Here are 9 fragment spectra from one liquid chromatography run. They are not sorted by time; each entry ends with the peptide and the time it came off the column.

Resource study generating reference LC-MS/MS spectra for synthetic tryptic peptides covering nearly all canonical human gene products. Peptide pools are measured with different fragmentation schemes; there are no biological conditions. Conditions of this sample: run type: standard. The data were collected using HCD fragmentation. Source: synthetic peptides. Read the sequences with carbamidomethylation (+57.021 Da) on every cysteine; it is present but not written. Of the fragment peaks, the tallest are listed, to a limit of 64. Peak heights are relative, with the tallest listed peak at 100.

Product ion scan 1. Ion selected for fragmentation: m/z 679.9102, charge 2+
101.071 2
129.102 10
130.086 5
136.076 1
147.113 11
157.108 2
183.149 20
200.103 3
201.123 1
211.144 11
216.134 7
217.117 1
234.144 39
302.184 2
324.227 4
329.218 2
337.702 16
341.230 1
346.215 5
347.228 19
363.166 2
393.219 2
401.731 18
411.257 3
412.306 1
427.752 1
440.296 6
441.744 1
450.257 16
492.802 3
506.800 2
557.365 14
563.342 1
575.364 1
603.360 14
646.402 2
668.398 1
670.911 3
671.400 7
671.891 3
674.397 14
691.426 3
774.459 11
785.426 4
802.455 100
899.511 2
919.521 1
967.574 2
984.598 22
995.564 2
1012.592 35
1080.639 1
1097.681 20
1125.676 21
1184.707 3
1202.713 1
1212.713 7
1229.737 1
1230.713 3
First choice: RIAVYAQPIISK - 0.99
Annotated peaks: 101.07 is immonium Q; 129.10 is y1-H2O; 130.09 is y1-NH3; 136.08 is immonium Y; 147.11 is y1; 183.15 is int. PI-CO; 200.10 is int. AQ; 201.12 is int. IS; 211.14 is int. PI; 216.13 is y2-H2O; 217.12 is y2-NH3; 234.14 is y2; 324.23 is int. PII; 329.22 is y3-H2O; 337.70 is b6++; 341.23 is b3; 347.23 is y3; 363.17 is int. YAQ; 393.22 is b7-NH3++; 401.73 is b7++; 411.26 is int. PIIS; 412.31 is a4; 440.30 is b4; 441.74 is b8-NH3++; 450.26 is b8++; 506.80 is b9++; 557.37 is y5; 563.34 is b10++; 575.36 is a5; 603.36 is b5; 646.40 is a6; 668.40 is y6-NH3; 670.91 is prec-H2O++; 671.40 is prec-NH3++; 674.40 is b6; 774.46 is a7; 785.43 is b7-NH3; 802.46 is b7; 899.51 is b8; 919.52 is y8; 984.60 is a9; 995.56 is b9-NH3; 1012.59 is b9; 1097.68 is a10; 1125.68 is b10; 1184.71 is y11-H2O; 1202.71 is y11; 1212.71 is b11
RT: 31.0 min

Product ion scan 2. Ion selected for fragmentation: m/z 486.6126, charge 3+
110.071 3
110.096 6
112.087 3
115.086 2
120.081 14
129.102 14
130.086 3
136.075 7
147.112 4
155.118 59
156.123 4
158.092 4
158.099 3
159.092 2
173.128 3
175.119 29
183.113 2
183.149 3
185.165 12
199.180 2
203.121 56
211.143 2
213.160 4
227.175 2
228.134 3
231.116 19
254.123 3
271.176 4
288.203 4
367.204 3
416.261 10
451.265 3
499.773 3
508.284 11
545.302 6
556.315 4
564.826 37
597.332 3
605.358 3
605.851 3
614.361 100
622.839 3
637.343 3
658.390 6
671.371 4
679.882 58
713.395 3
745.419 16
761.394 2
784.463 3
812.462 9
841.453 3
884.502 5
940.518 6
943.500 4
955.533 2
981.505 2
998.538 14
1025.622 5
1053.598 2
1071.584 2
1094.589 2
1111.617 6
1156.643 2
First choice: VMVLNRSLEQLR - 0.99
Annotated peaks: 112.09 is immonium R-NH3; 158.09 is y1-NH3; 175.12 is y1; 185.17 is int. VL-CO; 203.12 is a2; 213.16 is int. VL; 228.13 is int. LN; 231.12 is b2; 271.18 is y2-NH3; 288.20 is y2; 416.26 is y3; 451.27 is y7++; 499.77 is y8-NH3++; 508.28 is y8++; 545.30 is y4; 556.32 is y9-NH3++; 564.83 is y9++; 605.36 is y10-H2O++; 605.85 is y10-NH3++; 614.36 is y10++; 658.39 is y5; 671.37 is y11-NH3++; 679.88 is y11++; 745.42 is y6; 884.50 is y7-NH3; 998.54 is y8-NH3; 1111.62 is y9-NH3
RT: 35.5 min

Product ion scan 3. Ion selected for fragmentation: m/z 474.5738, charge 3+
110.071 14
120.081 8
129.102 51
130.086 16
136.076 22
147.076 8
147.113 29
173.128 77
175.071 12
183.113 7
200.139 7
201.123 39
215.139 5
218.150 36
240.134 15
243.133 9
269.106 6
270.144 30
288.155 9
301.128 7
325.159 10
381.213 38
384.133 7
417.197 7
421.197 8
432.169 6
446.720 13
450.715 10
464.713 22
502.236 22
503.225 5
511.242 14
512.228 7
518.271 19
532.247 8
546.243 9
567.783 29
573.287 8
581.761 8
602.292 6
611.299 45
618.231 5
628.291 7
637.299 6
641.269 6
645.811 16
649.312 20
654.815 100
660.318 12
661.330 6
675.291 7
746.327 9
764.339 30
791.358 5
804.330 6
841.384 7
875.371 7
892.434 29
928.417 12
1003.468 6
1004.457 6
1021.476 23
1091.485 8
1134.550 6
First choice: ISSLEKDMHYAK - 0.99
Annotated peaks: 110.07 is immonium H; 129.10 is y1-H2O; 130.09 is y1-NH3; 136.08 is immonium Y; 147.08 is int. SS-CO; 147.11 is y1; 173.13 is a2; 175.07 is int. SS; 183.11 is b2-H2O; 200.14 is y2-H2O; 201.12 is b2; 215.14 is int. LE-CO; 218.15 is y2; 243.13 is int. LE; 269.11 is int. MH; 270.14 is b3-H2O; 288.16 is b3; 301.13 is int. HY; 325.16 is y5++; 381.21 is y3; 384.13 is int. DMH; 417.20 is int. SSLE; 432.17 is int. MHY; 446.72 is y7++; 502.24 is y8-H2O++; 511.24 is y8++; 512.23 is int. KDMH; 518.27 is y4; 567.78 is y9++; 602.29 is y10-H2O++; 611.30 is y10++; 645.81 is y11-H2O++; 649.31 is y5; 654.82 is y11++; 746.33 is y6-H2O; 764.34 is y6; 892.43 is y7; 1003.47 is y8-H2O; 1004.46 is y8-NH3; 1021.48 is y8; 1134.55 is y9
RT: 22.4 min

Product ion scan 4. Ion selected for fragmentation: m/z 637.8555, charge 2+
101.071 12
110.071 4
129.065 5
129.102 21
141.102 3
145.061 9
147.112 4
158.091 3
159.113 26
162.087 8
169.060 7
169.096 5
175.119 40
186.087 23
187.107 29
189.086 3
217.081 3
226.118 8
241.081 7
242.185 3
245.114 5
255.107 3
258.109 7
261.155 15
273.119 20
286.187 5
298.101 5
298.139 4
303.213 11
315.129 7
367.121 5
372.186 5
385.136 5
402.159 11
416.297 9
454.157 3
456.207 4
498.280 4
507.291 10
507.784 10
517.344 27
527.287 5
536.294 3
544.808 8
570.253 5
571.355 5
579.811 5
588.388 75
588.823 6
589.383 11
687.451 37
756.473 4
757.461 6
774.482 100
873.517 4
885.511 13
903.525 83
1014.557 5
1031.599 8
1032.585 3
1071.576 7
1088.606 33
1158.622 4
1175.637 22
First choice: VSGQESVATLKR - 0.99
Annotated peaks: 101.07 is immonium Q; 145.06 is int. SG; 158.09 is y1-NH3; 159.11 is a2; 169.10 is b2-H2O; 175.12 is y1; 186.09 is int. GQ; 187.11 is b2; 189.09 is int. ES-CO; 217.08 is int. ES; 226.12 is b3-H2O; 242.19 is int. LK; 255.11 is int. SGQ-H2O; 258.11 is int. QE; 273.12 is int. SGQ; 286.19 is y2-NH3; 303.21 is y2; 315.13 is int. GQE; 372.19 is b4; 402.16 is int. SGQE; 416.30 is y3; 507.29 is y9-H2O++; 507.78 is y9-NH3++; 517.34 is y4; 536.29 is y10-NH3++; 544.81 is y10++; 570.25 is b6-H2O; 571.36 is y5-NH3; 579.81 is y11-NH3++; 588.39 is y5; 687.45 is y6; 756.47 is y7-H2O; 757.46 is y7-NH3; 774.48 is y7; 885.51 is y8-H2O; 903.53 is y8; 1014.56 is y9-NH3; 1071.58 is y10-NH3; 1088.61 is y10; 1175.64 is y11
RT: 18.7 min

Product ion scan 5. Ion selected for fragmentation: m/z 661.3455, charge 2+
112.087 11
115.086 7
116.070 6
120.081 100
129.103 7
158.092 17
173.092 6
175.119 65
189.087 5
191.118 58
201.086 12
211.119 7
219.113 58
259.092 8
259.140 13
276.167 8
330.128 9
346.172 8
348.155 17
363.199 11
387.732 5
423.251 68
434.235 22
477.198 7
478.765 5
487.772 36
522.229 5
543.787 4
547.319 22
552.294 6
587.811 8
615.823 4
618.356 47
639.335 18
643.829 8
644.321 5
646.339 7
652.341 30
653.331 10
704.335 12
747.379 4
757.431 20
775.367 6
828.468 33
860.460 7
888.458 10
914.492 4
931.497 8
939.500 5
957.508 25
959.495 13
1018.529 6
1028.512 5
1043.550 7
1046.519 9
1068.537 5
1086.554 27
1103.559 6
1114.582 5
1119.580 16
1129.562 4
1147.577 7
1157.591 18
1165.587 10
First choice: FAEEARALASTR - 0.99
Annotated peaks: 112.09 is immonium R-NH3; 120.08 is immonium F; 158.09 is y1-NH3; 173.09 is int. AE-CO; 175.12 is y1; 189.09 is int. ST; 191.12 is a2; 201.09 is int. AE; 219.11 is b2; 259.09 is int. EE; 259.14 is y2-NH3; 276.17 is y2; 330.13 is int. AEE; 346.17 is y3-NH3; 348.16 is b3; 363.20 is y3; 387.73 is y7++; 423.25 is y8++; 434.24 is y4; 477.20 is b4; 478.77 is y9-H2O++; 487.77 is y9++; 547.32 is y5; 552.29 is y10++; 587.81 is y11++; 618.36 is y6; 652.34 is prec-H2O++; 704.34 is b6; 747.38 is a7; 757.43 is y7-NH3; 775.37 is b7; 828.47 is y8-NH3; 860.46 is a8; 888.46 is b8; 931.50 is a9; 957.51 is y9-NH3; 959.50 is b9; 1018.53 is a10; 1028.51 is b10-H2O; 1046.52 is b10; 1086.55 is y10-NH3; 1119.58 is a11; 1129.56 is b11-H2O; 1147.58 is b11; 1157.59 is y11-NH3
RT: 25.7 min

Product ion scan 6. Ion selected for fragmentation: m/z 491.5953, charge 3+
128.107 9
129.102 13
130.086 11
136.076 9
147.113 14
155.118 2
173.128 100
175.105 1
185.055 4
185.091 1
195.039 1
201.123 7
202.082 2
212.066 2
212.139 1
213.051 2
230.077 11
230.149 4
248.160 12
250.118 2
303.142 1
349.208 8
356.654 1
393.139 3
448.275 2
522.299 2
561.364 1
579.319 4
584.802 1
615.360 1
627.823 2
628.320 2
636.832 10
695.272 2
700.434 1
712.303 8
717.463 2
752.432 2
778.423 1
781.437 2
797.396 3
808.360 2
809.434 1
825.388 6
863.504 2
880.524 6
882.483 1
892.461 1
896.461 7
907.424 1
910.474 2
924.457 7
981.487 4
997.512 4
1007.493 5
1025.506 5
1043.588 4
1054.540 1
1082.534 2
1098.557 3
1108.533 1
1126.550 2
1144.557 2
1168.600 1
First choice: SIDNYYRLVTTK - 0.99
Annotated peaks: 129.10 is y1-H2O; 130.09 is y1-NH3; 136.08 is immonium Y; 147.11 is y1; 173.13 is a2; 175.11 is y3++; 201.12 is b2; 202.08 is int. DN-CO; 230.08 is int. DN; 230.15 is y2-H2O; 248.16 is y2; 349.21 is y3; 393.14 is int. DNY; 448.28 is y4; 522.30 is y8++; 561.36 is y5; 579.32 is y9++; 627.82 is y10-H2O++; 628.32 is y10-NH3++; 636.83 is y10++; 700.43 is y6-NH3; 717.46 is y6; 863.50 is y7-NH3; 880.52 is y7; 997.51 is a8; 1007.49 is b8-H2O; 1025.51 is b8; 1043.59 is y8
RT: 34.7 min

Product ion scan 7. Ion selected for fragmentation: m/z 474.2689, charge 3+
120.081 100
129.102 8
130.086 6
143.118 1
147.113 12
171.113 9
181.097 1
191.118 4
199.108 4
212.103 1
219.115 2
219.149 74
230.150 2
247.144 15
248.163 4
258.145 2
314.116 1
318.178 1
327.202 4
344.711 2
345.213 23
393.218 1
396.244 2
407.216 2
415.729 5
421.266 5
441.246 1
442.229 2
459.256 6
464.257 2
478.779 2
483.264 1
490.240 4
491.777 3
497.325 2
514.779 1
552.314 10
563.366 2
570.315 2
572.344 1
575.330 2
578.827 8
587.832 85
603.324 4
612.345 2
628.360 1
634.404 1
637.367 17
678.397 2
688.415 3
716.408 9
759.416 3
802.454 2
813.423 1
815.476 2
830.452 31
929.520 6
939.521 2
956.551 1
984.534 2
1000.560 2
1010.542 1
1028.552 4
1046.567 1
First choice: FVAFDRIINPTK - 0.99
Annotated peaks: 120.08 is immonium F; 129.10 is y1-H2O; 130.09 is y1-NH3; 143.12 is int. VA-CO; 147.11 is y1; 171.11 is int. VA; 181.10 is int. PT-H2O; 199.11 is int. PT; 212.10 is int. NP; 219.15 is a2; 230.15 is y2-H2O; 247.14 is b2; 248.16 is y2; 318.18 is b3; 327.20 is y3-H2O; 345.21 is y3; 421.27 is y7++; 441.25 is y4-H2O; 442.23 is y4-NH3; 459.26 is y4; 478.78 is y8++; 490.24 is int. AFDR; 552.31 is y9++; 572.34 is y5; 578.83 is y10-H2O++; 587.83 is y10++; 628.36 is y11-H2O++; 637.37 is y11++; 939.52 is y8-NH3; 956.55 is y8
RT: 40.3 min

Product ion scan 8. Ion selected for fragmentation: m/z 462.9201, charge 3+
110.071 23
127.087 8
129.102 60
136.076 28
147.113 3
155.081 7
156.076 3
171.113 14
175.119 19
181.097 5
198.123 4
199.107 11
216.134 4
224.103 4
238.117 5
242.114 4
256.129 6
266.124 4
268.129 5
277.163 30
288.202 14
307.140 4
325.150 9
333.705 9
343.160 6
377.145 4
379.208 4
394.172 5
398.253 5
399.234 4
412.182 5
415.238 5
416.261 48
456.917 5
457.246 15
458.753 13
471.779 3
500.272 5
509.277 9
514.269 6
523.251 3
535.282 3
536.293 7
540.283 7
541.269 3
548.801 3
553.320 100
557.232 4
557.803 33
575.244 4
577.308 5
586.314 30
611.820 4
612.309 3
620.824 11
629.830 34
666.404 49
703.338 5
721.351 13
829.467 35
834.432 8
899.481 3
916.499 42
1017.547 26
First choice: KSGPTSYLHQIR - 0.99
Annotated peaks: 110.07 is immonium H; 127.09 is int. GP-CO; 136.08 is immonium Y; 155.08 is int. GP; 175.12 is y1; 198.12 is b2-H2O; 199.11 is b2-NH3; 216.13 is b2; 224.10 is int. SGP-H2O; 242.11 is int. SGP; 256.13 is b3-NH3; 266.12 is int. HQ; 277.16 is y4++; 288.20 is y2; 333.71 is y5++; 343.16 is int. SGPT; 379.21 is int. LHQ; 398.25 is y3-H2O; 399.23 is y3-NH3; 415.24 is y6++; 416.26 is y3; 456.92 is prec-H2O+++; 457.25 is prec-NH3+++; 458.75 is y7++; 500.27 is y8-H2O++; 509.28 is y8++; 536.29 is y4-NH3; 548.80 is y9-H2O++; 553.32 is y4; 557.80 is y9++; 577.31 is y10-H2O++; 586.31 is y10++; 620.82 is y11-H2O++; 629.83 is y11++; 666.40 is y5; 703.34 is b7-H2O; 721.35 is b7; 829.47 is y6; 834.43 is b8; 899.48 is y7-NH3; 916.50 is y7; 1017.55 is y8
RT: 22.6 min

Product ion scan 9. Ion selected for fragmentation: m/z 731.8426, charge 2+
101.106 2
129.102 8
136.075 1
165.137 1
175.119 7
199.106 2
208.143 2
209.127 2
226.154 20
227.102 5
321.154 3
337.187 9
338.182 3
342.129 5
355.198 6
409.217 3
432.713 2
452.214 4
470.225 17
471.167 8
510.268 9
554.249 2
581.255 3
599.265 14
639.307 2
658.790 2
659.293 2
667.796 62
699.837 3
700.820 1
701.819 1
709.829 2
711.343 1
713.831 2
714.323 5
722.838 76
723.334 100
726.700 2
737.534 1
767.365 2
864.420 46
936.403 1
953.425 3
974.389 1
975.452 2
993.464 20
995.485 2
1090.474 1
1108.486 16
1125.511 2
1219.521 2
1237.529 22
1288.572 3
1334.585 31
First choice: KPEDEPQETAYR - 0.99
Annotated peaks: 101.11 is a1; 136.08 is immonium Y; 175.12 is y1; 199.11 is int. PE-CO; 208.14 is b2-H2O; 209.13 is b2-NH3; 226.15 is b2; 227.10 is int. PE; 321.15 is y2-NH3; 337.19 is b3-H2O; 338.18 is y2; 342.13 is int. PED; 355.20 is b3; 409.22 is y3; 432.71 is y7++; 452.21 is b4-H2O; 470.23 is b4; 510.27 is y4; 554.25 is b10-H2O++; 581.26 is b5-H2O; 599.27 is b5; 639.31 is y5; 658.79 is y11-H2O++; 659.29 is y11-NH3++; 667.80 is y11++; 722.84 is prec-H2O++; 723.33 is prec-NH3++; 767.37 is y6; 864.42 is y7; 936.40 is b8-NH3; 953.43 is b8; 975.45 is y8-H2O; 993.46 is y8; 1090.47 is y9-H2O; 1108.49 is y9; 1125.51 is b10; 1219.52 is y10-H2O; 1237.53 is y10; 1288.57 is b11; 1334.59 is y11
RT: 15.7 min